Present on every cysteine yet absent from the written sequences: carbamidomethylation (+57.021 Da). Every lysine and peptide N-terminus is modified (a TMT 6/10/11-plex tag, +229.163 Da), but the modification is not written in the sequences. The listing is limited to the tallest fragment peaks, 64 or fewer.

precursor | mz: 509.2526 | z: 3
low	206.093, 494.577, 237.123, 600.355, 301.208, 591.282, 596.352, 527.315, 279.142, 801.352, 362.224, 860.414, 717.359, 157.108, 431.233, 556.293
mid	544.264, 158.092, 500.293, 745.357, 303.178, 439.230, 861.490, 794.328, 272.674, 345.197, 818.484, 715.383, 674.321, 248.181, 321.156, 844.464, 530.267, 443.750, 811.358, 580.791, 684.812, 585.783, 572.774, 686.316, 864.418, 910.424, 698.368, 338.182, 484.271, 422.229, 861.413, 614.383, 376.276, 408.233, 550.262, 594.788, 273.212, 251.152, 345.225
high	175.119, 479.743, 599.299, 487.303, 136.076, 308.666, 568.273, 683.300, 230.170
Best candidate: DRDVQDETYR, near certain, 99%
Modified residues: only the fixed ones | Formula: C60[13C]4H101N18[15N]O24 | Precursor error: -0.8 ppm | Intensity explained: 59% | Cleavages seen: 9 of 9 | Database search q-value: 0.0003 | Protein: Pseudouridylate synthase 1 homolog (PUS1, Q9Y606) | Neutral mass: 1524.736 Da | Order not shown by the fragments: none
Peaks accounted for:
136.08 → imm(Y)
157.11 → y1-H2O
158.09 → y1-NH3
175.12 → y1
230.17 → tag ion
251.15 → b2++
308.67 → b3++
321.16 → y2-NH3
338.18 → y2
345.20 → b1
422.23 → b5++
439.23 → y3
479.74 → b6++
484.27 → b2-NH3
544.26 → b7++
550.26 → y4-H2O
568.27 → y4
585.78 → b8-H2O++
591.28 → y9++
594.79 → b8++
599.30 → b3-NH3
683.30 → y5
698.37 → b4-NH3
794.33 → y6-NH3
811.36 → y6
910.42 → y7

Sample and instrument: Material from Homo sapiens was analysed. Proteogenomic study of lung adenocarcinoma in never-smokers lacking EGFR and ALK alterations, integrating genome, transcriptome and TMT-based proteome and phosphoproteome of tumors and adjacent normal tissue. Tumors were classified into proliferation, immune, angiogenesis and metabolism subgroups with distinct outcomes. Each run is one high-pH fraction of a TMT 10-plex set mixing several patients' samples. Digestion was done with trypsin. Setup: Q Exactive, HCD.